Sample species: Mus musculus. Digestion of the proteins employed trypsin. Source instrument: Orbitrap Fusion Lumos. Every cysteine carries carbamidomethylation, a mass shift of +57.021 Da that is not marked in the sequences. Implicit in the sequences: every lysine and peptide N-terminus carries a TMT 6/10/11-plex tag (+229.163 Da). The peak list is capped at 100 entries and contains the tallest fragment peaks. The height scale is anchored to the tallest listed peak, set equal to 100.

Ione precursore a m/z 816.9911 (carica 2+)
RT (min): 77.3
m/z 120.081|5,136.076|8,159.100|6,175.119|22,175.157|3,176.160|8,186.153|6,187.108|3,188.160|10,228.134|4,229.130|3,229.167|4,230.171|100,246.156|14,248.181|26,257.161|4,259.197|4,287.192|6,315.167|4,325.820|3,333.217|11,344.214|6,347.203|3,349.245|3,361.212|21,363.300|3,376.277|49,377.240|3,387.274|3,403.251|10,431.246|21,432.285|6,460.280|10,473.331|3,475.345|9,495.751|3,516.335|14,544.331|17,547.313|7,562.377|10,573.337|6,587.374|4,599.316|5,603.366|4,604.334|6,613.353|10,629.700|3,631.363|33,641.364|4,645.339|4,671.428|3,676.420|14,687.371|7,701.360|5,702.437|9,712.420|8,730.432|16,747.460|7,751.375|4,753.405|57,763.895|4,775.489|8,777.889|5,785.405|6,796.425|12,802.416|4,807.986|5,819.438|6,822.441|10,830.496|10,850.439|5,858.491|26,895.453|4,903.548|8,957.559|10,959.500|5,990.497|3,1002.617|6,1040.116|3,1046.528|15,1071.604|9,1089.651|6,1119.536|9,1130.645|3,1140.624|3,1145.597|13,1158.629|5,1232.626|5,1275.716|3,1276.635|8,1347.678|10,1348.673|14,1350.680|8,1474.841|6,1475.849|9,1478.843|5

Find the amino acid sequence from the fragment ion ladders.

Precursor record: m/z 816.9911 | charge 2+ | neutral mass 1631.968 Da.

The y ladder begins at 19.018 (water plus a proton) and is read from the C-terminus:
y1 376.277: +357.259 = K(+229.16)
y2 475.345: +99.068 = V
y3 562.377: +87.032 = S
y4 676.420: +114.043 = N
y5 775.489: +99.069 = V
y6 903.548: +128.059 = Q
y7 1002.617: +99.069 = V
y8 1089.651: +87.034 = S
Taking the last y ion from MH+ leaves 543.32 = a gap of unknown composition

Start at 1.007 (a proton) and follow the b series from the N-terminus:
b1 287.192: +286.185 = G with the terminal +229.16
b2 344.214: +57.022 = G
b3 431.246: +87.032 = S
b4 544.331: +113.085 = L/I
b5 631.363: +87.032 = S
b6 730.432: +99.069 = V
b7 858.491: +128.059 = Q
b8 957.559: +99.068 = V
b9 1071.604: +114.045 = N
b10 1158.629: +87.025 = S
Delta mass, final b ion to full peptide (MH+ minus water): 456.34 = a gap that may be K(+229.16) + V (this step gives no order)

Spectrum assigned to GGSISVQVNSVK (calc. 1631.961 Da). The steps do not tell L from I, so the letters chosen there are not shown by the ladders.

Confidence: high
Marked peaks: 230.171 intact tag | 259.197 a1 | 287.192 b1 | 315.167 internal-SVQ | 344.214 b2 | 376.277 y1 | 403.251 a3 | 431.246 b3 | 475.345 y2 | 516.335 a4 | 544.331 b4 | 562.377 y3 | 603.366 a5 | 613.353 b5-H2O | 631.363 b5 | 676.420 y4 | 702.437 a6 | 712.420 b6-H2O | 730.432 b6 | 775.489 y5 | 807.986 p-H2O++ | 830.496 a7 | 858.491 b7 | 903.548 y6 | 957.559 b8 | 1002.617 y7 | 1071.604 b9 | 1089.651 y8 | 1130.645 a10 | 1140.624 b10-H2O | 1158.629 b10
Looks chimeric with: MVSGM(+15.99)YM(+15.99)GELVR/2 at m/z 817.40, with 175.119 y1 | 387.274 y3 | 460.280 b2 | 547.313 b3 | 573.337 y5 | 604.334 b4 | 751.375 b5